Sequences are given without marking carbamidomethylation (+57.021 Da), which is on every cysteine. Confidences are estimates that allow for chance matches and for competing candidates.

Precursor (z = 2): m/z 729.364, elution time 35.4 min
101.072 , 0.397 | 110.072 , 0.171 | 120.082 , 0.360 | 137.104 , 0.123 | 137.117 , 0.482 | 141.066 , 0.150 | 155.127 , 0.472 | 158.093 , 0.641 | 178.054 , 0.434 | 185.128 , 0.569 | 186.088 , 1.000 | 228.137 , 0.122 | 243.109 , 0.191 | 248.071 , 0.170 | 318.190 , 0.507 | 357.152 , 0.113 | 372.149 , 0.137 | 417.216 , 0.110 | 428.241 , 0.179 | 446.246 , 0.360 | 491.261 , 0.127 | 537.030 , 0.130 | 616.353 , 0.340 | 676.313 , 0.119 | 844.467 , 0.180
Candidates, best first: {"NAGNEQDLGIQYK[+8.0142]": "secure, 99%"}
PTMs: a heavy SILAC label on K13; Molecular formula: C55[13C]6H96N16[15N]2O23; Calculated mass: 1456.7038 Da; Matched intensity: 66%; Bond coverage: 8 of 12; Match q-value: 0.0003; Protein: Catenin alpha-1 (CTNNA1, P35221); Observed mass: 1456.713 Da; Order not fixed by the main ion series: N1-A2, E5-Q6, D7-L8, G9-I10
Peak labels:
mz,ion
101.072,imm Q
137.117,y1-H2O+
155.127,y1+
158.093,a2+
186.088,b2+
243.109,b3+
318.190,y2+
357.152,b4+
372.149,internal NEQ
428.241,y3-H2O+
446.246,y3+
616.353,y5+
844.467,y7+

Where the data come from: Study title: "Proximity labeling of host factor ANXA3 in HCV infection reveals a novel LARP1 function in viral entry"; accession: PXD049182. Sample conditions: organism: Homo sapiens; hepatitis C virus; strain: Huh7.5; material: cell lysate streptavidin pull-down; extract: biotinylated proteins, streptavidin enrichment, in-gel trypsin digest. The protein sample was treated with trypsin for digestion. Acquisition: HCD on Q Exactive.